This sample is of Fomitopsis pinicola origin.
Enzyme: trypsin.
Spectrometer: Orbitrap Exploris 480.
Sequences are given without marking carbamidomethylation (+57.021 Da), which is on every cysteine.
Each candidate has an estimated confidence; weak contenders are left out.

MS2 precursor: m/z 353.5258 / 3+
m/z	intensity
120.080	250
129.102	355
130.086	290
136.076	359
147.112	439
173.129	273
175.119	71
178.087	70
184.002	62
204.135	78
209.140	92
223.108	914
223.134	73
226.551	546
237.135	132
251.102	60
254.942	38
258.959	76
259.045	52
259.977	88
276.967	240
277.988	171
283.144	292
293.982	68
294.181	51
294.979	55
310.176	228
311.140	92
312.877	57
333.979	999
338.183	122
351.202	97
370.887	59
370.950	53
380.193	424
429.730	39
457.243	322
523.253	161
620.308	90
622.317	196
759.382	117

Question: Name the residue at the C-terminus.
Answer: Lysine [K].

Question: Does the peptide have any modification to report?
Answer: Nope.

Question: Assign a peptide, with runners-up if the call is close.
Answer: VTVHVGDGFK
Est. probability: 99%
Other possibilities: -

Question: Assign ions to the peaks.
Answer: y1 147.112; y2 294.181; y3 351.202; y5 523.253; y6 622.317; y7 759.382; y7++ 380.193; y8++ 429.730; y1-H2O 129.102; y1-NH3 130.086; a2 173.129; internal TVH 338.183; Imm-F 120.080

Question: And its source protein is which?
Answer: Saccharopine dehydrogenase [NADP(+), L-glutamate-forming] (DAEQUDRAFT_678450, A0A165LK28, Daedalea quercina), residues 142 to 151; number of other genes with the same peptide: 1.

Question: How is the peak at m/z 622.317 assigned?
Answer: Ion y6 is the peak at m/z 622.317: the last 6 residues (VGDGFK), charge 1+.